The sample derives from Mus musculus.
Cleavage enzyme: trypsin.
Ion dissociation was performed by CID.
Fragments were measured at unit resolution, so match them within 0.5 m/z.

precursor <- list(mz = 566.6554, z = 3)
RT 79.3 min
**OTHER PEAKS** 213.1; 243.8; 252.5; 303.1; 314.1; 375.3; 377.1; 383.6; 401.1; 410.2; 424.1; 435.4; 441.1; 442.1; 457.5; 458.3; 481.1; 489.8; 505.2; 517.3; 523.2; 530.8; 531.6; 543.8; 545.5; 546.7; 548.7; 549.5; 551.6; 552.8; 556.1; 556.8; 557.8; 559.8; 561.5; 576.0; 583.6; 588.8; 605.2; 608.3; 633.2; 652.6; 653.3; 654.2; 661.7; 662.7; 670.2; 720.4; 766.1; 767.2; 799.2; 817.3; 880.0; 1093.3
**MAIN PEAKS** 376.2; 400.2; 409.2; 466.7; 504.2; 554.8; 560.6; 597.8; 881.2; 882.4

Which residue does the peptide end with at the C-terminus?
K, that is, lysine.

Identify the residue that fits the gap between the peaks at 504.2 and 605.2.
The step is 101.0; threonine (T) has residue mass 101.0 and matches it.

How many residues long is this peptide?
Number of residues: 10.

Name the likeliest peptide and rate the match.
(+229.16)-LFYLDPDTQK(+229.16)
Assignment confidence: 99%
Other candidates: none

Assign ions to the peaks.
560.6 (prec-H2O+++), 409.2 (y5++), 881.2 (b5), 400.2 (y5-H2O++), 597.8 (b8++), 376.2 (y1), 504.2 (y2), 882.4 (b5 M+1), 466.7 (y6++), 303.1 (y3++), 766.1 (b4), 661.7 (b9++), 652.6 (b9-H2O++), 653.3 (b3), 1093.3 (b7), 605.2 (y3), 489.8 (b6++), 588.8 (b8-H2O++), 457.5 (y6-H2O++), 505.2 (y2 M+1), 767.2 (b4 M+1), 377.1 (y1 M+1), 654.2 (b3 M+1)